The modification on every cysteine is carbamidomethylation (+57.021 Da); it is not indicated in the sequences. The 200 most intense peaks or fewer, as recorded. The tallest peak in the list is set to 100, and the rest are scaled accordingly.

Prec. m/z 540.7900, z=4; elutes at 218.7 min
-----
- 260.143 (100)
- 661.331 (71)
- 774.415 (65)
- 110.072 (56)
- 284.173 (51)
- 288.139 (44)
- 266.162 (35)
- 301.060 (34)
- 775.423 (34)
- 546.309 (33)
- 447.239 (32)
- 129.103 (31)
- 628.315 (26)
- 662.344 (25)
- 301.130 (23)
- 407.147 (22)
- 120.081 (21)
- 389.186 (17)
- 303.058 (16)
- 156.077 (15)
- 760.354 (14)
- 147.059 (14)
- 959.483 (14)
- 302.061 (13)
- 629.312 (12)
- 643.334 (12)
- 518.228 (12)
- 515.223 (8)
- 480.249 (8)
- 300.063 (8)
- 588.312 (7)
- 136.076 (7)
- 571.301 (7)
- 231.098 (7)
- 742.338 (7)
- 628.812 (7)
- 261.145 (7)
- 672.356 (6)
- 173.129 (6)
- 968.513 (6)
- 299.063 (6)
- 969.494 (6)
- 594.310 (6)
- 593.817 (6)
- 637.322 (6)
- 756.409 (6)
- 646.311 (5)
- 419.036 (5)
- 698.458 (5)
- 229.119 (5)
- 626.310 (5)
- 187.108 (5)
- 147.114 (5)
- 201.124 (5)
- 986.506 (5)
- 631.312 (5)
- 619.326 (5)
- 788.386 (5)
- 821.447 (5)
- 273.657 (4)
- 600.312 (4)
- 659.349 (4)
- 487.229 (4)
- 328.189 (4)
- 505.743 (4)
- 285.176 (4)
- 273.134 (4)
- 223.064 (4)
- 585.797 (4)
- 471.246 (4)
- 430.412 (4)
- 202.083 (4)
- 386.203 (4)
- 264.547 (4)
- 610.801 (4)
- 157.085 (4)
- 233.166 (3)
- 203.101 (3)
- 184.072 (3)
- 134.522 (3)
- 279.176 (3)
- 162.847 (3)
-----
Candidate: (+43.01)-MLTELEKALNSIIDVYHK
Confidence in the match: firm, 99%
Modifications: carbamylation on the N-terminus
Precursor error: +0.6 ppm
Bonds covered: 14 of 17
Protein match: Protein S100-A8 (S100A8, P05109)
Position in protein: 1-18
Order not shown by the fragments: M1-L2, K7-A8, L9-N10
Assigned peaks:
ion	m/z
H immonium	110.072
y1-H2O	129.103
Y immonium	136.076
a1	147.059
y1	147.114
SI-CO internal	173.129
NS-H2O internal	184.072
SI internal	201.124
NS internal	202.083
TE-CO internal	203.101
ID internal	229.119
TE internal	231.098
a2	260.143
a2 isotope	261.145
y2-H2O	266.162
YH-CO internal	273.134
y4++	273.657
y2	284.173
y2 isotope	285.176
b2	288.139
YH internal	301.130
IDV internal	328.189
ALNS internal	386.203
b3	389.186
y3	447.239
b8-H2O++	471.246
b8++	480.249
DVYH internal	515.223
b4	518.228
y4	546.309
b10++	593.817
b11-H2O++	628.315
b11-H2O++ isotope	628.812
b5	631.312
b11++	637.322
y5	661.331
b6-H2O	742.338
y6-H2O	756.409
b6	760.354
y6	774.415
y6 isotope	775.423
b8	959.483

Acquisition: The biological source of the sample is Homo sapiens. Sample details: material: peripheral blood mononuclear cells; treatment: inflammatory stimulation plus dexamethasone; extract: cytoplasmic proteins. The proteins underwent trypsin digestion. Fragmentation: HCD.